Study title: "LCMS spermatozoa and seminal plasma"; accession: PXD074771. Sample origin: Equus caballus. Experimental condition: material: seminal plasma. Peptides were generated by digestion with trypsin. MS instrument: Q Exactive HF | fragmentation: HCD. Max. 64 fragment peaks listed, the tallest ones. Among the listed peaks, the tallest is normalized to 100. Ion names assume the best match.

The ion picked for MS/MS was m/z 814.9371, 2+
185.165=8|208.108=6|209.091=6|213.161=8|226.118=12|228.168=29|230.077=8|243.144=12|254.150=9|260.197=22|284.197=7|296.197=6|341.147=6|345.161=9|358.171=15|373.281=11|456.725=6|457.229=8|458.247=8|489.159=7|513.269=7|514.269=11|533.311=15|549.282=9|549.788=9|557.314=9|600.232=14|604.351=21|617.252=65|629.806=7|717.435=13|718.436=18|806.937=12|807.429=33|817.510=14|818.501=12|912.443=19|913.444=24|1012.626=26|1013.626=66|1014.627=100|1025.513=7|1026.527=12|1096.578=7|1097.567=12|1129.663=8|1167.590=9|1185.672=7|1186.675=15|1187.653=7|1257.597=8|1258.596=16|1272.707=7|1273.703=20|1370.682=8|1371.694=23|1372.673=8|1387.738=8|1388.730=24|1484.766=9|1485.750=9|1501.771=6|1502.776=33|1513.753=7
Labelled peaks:
260.20	y2 +IK
373.28	y3 +L
533.31	y4 +C[Carbamidomethyl]
604.35	y5 +A
717.44	y6 +I
1012.63	y9 +PVV
243.14	b2 +KN
358.17	b3 +D
617.25	b6 +SGD
912.44	b9 +PVV
456.73	b9²⁺
1025.51	b10 +I
513.27	b10²⁺
1096.58	b11 +A
226.12	b2-NH3
341.15	b3-NH3
600.23	b6-NH3
284.20	internal-VIA
296.20	internal-PVV
345.16	internal-IAC[Carbamidomethyl]
458.25	internal-IAC[Carbamidomethyl]L
Proposed peptides:
- KNDSGDPVVIAC[Carbamidomethyl]LIK (almost certain)
Modifications: carbamidomethylation on C12; Elemental formula: C70H121N19O23S; Matched intensity: 32%; Cleavages seen: 8 of 14; Precursor neutral mass: 1627.860 Da